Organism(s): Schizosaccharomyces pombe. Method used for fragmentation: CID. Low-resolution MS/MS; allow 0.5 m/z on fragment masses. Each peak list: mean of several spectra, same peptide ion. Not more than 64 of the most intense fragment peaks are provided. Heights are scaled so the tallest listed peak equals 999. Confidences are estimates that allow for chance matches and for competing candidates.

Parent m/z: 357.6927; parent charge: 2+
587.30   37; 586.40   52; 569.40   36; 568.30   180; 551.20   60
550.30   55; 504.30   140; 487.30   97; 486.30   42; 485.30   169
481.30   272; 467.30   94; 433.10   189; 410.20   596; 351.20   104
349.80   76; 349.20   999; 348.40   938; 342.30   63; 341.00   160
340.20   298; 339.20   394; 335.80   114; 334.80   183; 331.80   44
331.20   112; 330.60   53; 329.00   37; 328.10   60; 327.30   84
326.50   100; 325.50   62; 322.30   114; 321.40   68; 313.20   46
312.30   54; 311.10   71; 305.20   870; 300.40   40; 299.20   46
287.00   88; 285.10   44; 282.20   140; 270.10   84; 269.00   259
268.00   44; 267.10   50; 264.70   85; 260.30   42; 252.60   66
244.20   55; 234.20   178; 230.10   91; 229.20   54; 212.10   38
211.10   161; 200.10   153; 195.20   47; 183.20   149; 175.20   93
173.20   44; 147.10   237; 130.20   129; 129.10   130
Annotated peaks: 147.10 is y1, 234.20 is y2, 305.20 is y3, 504.30 is y5, 211.10 is b2, 282.20 is b3, 410.20 is b4, 481.30 is b5, 568.30 is b6, 129.10 is y1-H2O, 487.30 is y5-NH3, 586.40 is y6-NH3, 550.30 is b6-H2O, 551.20 is b6-NH3, 183.20 is a2, 348.40 is prec-H2O 2+, 569.40 is b6 13C
Top hit: E(-18.01)VAQASK
How sure: near certain
Not ruled out: n/a
Formula: C30H51N9O11
Theoretical neutral mass: 713.3708 Da
Backbone bonds with an ion: 5 of 6
Residues the ladder does not order: E1-V2